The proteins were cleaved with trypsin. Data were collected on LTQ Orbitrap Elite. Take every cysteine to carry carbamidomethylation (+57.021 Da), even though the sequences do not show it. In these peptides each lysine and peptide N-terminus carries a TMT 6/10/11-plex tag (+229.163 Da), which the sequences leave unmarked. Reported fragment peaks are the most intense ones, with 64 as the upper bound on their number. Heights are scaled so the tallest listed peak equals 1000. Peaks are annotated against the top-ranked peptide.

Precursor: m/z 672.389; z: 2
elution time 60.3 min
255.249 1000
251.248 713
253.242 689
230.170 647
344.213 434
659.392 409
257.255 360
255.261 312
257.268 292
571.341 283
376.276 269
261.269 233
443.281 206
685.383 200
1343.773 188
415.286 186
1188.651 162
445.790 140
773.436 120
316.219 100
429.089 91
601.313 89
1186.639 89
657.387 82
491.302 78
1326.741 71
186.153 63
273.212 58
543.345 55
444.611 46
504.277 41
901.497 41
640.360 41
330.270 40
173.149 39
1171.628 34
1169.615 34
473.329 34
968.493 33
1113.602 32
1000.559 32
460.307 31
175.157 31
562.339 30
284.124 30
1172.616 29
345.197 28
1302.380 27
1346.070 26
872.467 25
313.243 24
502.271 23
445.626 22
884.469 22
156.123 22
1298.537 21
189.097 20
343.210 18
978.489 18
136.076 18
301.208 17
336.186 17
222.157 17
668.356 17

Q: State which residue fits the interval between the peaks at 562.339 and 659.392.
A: Peak-to-peak difference 97.053; matches proline (P), residue mass 97.053.

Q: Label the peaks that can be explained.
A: 230.170 intact tag; 284.124 internal PAD; 316.219 a1; 344.213 b1; 376.276 y1; 415.286 a2; 443.281 b2; 491.302 y2; 543.345 a3; 562.339 y3; 571.341 b3; 657.387 a4; 659.392 y4; 668.356 b4-NH3; 685.383 b4; 773.436 y5; 884.469 y6-NH3; 901.497 y6; 968.493 b7; 1000.559 y7; 1343.773 parent

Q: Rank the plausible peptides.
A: NVQNPADK, 99%

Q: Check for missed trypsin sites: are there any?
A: No missed cleavages.

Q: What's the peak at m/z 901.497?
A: m/z 901.497 is assigned as y6, that is, the last 6 residues (QNPADK), charge 1+.

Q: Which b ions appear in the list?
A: b1, b2, b3, b4 and b7.